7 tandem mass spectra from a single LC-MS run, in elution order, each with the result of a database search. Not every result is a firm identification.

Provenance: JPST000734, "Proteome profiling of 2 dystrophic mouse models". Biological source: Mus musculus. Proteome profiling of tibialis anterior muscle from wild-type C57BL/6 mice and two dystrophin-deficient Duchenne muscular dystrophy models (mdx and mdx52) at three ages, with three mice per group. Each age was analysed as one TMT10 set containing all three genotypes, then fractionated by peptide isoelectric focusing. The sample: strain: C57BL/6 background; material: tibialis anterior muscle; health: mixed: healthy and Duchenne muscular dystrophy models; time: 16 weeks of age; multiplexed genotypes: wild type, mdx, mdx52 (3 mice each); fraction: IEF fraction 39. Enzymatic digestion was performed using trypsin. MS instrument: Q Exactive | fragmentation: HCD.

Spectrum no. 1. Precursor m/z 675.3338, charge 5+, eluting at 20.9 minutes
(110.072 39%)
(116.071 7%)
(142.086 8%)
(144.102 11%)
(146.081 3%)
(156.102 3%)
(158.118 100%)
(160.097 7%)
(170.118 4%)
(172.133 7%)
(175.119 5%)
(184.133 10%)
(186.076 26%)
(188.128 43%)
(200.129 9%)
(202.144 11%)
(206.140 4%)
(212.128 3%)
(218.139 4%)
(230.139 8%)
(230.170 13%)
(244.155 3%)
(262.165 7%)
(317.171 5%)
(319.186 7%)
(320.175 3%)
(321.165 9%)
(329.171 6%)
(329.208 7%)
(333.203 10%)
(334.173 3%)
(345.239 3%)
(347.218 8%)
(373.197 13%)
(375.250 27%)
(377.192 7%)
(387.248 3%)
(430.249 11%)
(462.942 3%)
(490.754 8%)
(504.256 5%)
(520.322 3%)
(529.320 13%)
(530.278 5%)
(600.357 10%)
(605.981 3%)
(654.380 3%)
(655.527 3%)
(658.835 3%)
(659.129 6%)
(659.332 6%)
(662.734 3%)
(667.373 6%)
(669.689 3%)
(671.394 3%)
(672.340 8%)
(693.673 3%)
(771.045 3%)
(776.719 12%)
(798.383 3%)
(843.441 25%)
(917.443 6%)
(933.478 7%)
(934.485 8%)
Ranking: {"[+229.1629]-AEVAAGDHPTDAEM[+15.9949]K[+229.1629]GERN[+0.9840]NVAENQSR at M+1": "75%"}
Annotated peaks: imm(H) at 110.072, b(7) at 843.441, b(3) at 529.320, cleaved tag at 230.170, b(2) at 430.249, b(4) at 600.357, b(8)^2+ at 490.754, y(8) at 917.443, b(9)-18^2+ at 530.278, y(1) at 175.119, y(4) at 504.256, y(16)^3+ at 693.673, b(5) at 671.394

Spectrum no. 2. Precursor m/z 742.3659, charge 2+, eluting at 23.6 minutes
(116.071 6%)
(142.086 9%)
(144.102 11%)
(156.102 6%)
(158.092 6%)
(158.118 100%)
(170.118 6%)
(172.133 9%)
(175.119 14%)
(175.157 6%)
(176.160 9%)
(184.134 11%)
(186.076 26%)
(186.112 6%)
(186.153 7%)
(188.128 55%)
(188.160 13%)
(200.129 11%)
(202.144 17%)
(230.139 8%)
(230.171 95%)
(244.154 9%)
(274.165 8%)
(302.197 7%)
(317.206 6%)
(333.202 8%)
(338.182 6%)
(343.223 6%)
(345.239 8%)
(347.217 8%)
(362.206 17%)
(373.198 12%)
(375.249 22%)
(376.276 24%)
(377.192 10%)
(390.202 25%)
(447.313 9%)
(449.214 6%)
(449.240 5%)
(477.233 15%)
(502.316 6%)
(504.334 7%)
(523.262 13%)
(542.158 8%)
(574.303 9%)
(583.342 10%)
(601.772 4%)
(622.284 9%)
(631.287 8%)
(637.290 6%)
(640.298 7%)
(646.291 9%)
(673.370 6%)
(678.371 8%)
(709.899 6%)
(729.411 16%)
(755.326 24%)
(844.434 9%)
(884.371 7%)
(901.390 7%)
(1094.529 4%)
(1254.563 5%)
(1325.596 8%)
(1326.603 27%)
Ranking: {"[+229.1629]-C[+57.0215]SYDEH[+15.9949]AK[+229.1629]": "90%"}
Annotated peaks: cleaved tag at 230.171, b(1) at 390.202, b(4) at 755.326, y(1) at 376.276, a(1) at 362.206, y(4) at 729.411, b(2) at 477.233, y(3)-17 at 583.342, y(5) at 844.434, y(2) at 447.313, b(3)-18 at 622.284, b(3) at 640.298, b(5) at 884.371, a(2) at 449.240, y(7) at 1094.529

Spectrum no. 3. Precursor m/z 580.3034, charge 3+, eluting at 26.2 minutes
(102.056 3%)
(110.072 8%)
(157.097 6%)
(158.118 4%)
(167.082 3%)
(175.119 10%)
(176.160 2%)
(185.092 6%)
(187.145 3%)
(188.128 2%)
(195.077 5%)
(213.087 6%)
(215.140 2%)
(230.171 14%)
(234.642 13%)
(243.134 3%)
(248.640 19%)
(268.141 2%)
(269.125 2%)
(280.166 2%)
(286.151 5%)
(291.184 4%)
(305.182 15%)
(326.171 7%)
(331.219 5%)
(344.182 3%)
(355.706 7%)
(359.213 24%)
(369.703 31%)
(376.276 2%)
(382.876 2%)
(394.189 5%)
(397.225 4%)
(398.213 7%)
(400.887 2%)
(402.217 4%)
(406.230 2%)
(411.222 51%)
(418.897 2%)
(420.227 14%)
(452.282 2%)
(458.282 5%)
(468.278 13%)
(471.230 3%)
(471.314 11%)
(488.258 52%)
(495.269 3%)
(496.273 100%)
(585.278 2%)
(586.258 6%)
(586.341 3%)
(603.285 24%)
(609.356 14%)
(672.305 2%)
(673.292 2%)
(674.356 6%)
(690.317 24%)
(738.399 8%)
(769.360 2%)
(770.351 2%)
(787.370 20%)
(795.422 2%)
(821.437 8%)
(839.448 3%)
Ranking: {"[+229.1629]-EHLETLPSN[+0.9840]GQQR": "99%"}
Annotated peaks: b(2) at 496.273, y(4) at 488.258, b(5)-18^2+ at 411.222, b(4)^2+ at 369.703, y(5) at 603.285, y(6) at 690.317, b(1) at 359.213, y(7) at 787.370, b(2)^2+ at 248.640, b(3)^2+ at 305.182, b(3) at 609.356, cleaved tag at 230.171, b(5)^2+ at 420.227, a(2) at 468.278, y(1) at 175.119, b(5)-18 at 821.437, b(4) at 738.399, imm(H) at 110.072, internal-LET-18 at 326.171, internal-PS-28 at 157.097, internal-PS at 185.092, y(5)-17 at 586.258, y(7)^2+ at 394.189, y(2)-17 at 286.151, a(1) at 331.219, imm(E) at 102.056, internal-TL-28 at 187.145, internal-LE at 243.134, internal-PS-18 at 167.082, b(5) at 839.448, y(4)-17 at 471.230, internal-LET at 344.182, y(7)-17 at 770.351, y(7)-18 at 769.360, internal-TL at 215.140, y(6)-17 at 673.292, y(6)-18 at 672.305

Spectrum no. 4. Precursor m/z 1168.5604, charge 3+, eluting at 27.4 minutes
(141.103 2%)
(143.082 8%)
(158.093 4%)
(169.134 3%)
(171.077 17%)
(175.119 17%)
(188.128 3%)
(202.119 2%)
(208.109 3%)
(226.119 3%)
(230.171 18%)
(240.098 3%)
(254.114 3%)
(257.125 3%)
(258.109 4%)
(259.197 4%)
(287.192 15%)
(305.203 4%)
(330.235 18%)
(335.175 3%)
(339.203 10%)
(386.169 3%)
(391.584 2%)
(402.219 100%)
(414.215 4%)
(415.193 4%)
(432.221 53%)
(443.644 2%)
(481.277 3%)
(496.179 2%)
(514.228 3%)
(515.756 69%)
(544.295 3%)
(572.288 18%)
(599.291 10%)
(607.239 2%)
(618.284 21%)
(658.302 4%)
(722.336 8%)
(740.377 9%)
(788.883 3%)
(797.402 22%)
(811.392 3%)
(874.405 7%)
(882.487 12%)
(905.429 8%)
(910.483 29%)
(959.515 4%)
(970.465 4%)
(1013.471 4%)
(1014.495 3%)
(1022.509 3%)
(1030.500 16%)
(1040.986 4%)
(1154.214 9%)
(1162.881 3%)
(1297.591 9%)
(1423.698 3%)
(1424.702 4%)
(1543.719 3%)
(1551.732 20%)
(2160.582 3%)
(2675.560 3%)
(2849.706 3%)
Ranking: {"[+229.1629]-GDP[+15.9949]GPAGLP[+15.9949]GSQGAP[+15.9949]GTP[+15.9949]GPVGAP[+15.9949]GDAGQRGEP[+15.9949]GSR": "35%"}
Annotated peaks: b(2) at 402.219, y(10)^2+ at 515.756, y(4) at 432.221, b(8) at 910.483, b(7) at 797.402, y(6) at 618.284, y(34)^2+ at 1551.732, cleaved tag at 230.171, b(4) at 572.288, internal-P[+15.9949]G at 171.077, y(1) at 175.119, y(10) at 1030.500, b(1) at 287.192, a(8) at 882.487, internal-PAGL at 339.203, y(28)^2+ at 1297.591, b(6) at 740.377, internal-P[+15.9949]G-28 at 143.082, y(19)^2+ at 905.429, y(15)^2+ at 722.336, b(14) isotope at 1424.702, a(1) at 259.197, y(13)^2+ at 658.302, internal-P[+15.9949]GS at 258.109, y(22)^2+ at 1040.986, y(4)-17 at 415.193, y(10)-17 at 1013.471, y(1)-17 at 158.093, b(14) at 1423.698, internal-P[+15.9949]GSQ at 386.169, internal-QGA at 257.125, a(4) at 544.295, p-17^3+ at 1162.881, internal-GPA at 226.119, internal-P[+15.9949]GSQGA at 514.228, internal-P[+15.9949]GS-18 at 240.098, y(17)-18^2+ at 811.392

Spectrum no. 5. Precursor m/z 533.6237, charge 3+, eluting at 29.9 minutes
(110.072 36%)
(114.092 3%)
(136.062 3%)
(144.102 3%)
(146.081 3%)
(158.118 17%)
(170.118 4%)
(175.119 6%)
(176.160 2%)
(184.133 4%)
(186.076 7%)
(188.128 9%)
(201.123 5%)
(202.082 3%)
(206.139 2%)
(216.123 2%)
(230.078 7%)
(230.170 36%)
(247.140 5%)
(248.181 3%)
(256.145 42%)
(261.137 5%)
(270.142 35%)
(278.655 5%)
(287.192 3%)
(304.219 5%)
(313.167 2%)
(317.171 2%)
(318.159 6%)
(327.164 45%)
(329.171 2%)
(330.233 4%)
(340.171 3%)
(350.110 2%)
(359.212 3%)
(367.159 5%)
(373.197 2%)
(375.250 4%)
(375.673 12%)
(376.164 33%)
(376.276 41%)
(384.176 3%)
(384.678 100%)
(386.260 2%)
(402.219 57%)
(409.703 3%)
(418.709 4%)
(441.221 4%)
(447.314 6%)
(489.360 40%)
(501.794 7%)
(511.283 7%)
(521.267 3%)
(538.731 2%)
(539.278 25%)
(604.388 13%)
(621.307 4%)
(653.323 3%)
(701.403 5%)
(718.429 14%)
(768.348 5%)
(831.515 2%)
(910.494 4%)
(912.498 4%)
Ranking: {"[+229.1629]-GN[+0.9840]HNDLNDLK[+229.1629]": "99%"}
Annotated peaks: b(5)^2+ at 384.678, b(2) at 402.219, b(4)^2+ at 327.164, y(1) at 376.276, y(2) at 489.360, cleaved tag at 230.170, imm(H) at 110.072, b(3)^2+ at 270.142, b(5)-17^2+ at 376.164, b(3) at 539.278, y(4) at 718.429, y(3) at 604.388, b(5)-18^2+ at 375.673, a(3) at 511.283, internal-ND at 230.078, b(4)-18^2+ at 318.159, b(5) at 768.348, b(3)-18^2+ at 261.137, y(4)-17 at 701.403, b(6)^2+ at 441.221, b(1) at 287.192, internal-ND-28 at 202.082, b(4) at 653.323, b(3)-18 at 521.267, y(5) at 831.515

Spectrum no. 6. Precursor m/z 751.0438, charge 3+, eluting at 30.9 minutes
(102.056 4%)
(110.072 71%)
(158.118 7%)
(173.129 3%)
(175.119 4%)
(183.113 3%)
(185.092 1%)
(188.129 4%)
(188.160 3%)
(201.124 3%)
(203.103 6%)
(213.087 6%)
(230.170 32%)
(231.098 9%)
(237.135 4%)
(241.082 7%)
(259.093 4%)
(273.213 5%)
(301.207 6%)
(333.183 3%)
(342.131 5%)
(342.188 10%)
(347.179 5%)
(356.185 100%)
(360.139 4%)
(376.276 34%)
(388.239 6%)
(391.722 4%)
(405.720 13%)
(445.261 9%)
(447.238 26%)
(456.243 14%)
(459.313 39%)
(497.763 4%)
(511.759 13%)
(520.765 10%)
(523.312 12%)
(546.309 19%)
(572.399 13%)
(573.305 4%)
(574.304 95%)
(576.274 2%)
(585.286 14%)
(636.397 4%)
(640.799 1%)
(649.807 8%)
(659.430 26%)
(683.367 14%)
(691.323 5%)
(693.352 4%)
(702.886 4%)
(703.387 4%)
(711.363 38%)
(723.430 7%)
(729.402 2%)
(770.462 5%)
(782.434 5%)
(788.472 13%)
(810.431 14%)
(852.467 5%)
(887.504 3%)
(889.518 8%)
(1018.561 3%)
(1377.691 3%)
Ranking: {"[+229.1629]-ASGEHVTEEETESLM[+15.9949]K[+229.1629]": "75%"}
Annotated peaks: b(5)^2+ at 356.185, b(4) at 574.304, imm(H) at 110.072, y(2)-64 at 459.313, b(5) at 711.363, y(1) at 376.276, cleaved tag at 230.170, y(4)-64 at 659.430, b(7)-18^2+ at 447.238, a(4) at 546.309, b(6) at 810.431, b(7)^2+ at 456.243, b(9)^2+ at 585.286, a(5) at 683.367, b(6)^2+ at 405.720, y(5)-64 at 788.472, b(8)-18^2+ at 511.759, y(3)-64 at 572.399, y(2) at 523.312, b(8)^2+ at 520.765, b(3) at 445.261, internal-TE at 231.098, b(10)^2+ at 649.807, y(6)-64 at 889.518, y(4) at 723.430, internal-EE-18 at 241.082, b(1) at 301.207, internal-TE-18 at 213.087, internal-TE-28 at 203.103, b(2) at 388.239, a(6) at 782.434, internal-TEE-18 at 342.131, b(11)-18^2+ at 691.323, b(5)-18^2+ at 347.179, a(1) at 273.213, y(5) at 852.467, internal-EE at 259.093, internal-TEE at 360.139, y(3) at 636.397, internal-HV at 237.135, imm(E) at 102.056, b(5)-18 at 693.352, internal-VT at 201.124, y(10)-64 at 1377.691, internal-VT-18 at 183.113, y(7)-64 at 1018.561, internal-VT-28 at 173.129, b(10)-18^2+ at 640.799

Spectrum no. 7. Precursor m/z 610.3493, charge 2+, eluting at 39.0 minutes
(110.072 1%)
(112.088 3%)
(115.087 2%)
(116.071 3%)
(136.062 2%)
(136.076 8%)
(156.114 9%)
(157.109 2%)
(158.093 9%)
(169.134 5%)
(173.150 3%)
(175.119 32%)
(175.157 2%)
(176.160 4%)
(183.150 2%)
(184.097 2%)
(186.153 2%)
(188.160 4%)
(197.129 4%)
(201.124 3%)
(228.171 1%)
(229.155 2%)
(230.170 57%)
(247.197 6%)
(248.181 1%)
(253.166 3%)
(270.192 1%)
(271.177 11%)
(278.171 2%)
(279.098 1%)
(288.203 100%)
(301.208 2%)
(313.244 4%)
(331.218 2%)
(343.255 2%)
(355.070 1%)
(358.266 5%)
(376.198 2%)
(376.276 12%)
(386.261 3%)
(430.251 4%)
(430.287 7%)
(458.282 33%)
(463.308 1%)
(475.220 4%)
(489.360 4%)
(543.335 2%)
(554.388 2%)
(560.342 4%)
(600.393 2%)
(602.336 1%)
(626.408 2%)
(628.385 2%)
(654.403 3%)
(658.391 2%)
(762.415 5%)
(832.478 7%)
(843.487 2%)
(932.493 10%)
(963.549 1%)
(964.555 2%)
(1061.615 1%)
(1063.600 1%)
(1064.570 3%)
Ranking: {"[+229.1629]-K[+100.0160]PVYDLR": "90%"}
Annotated peaks: y(2) at 288.203, cleaved tag at 230.170, b(1) at 458.282, y(1) at 175.119, y(2)-17 at 271.177, b(5) at 932.493, y(1)-17 at 158.093, imm(Y) at 136.076, a(1) at 430.287, internal-PV-28 at 169.134, y(6) at 762.415, internal-PVYD at 475.220, internal-PV at 197.129, b(3) at 654.403, imm(R-17) at 112.088, y(1)-18 at 157.109, a(3) at 626.408, internal-YD at 279.098, y(2)-18 at 270.192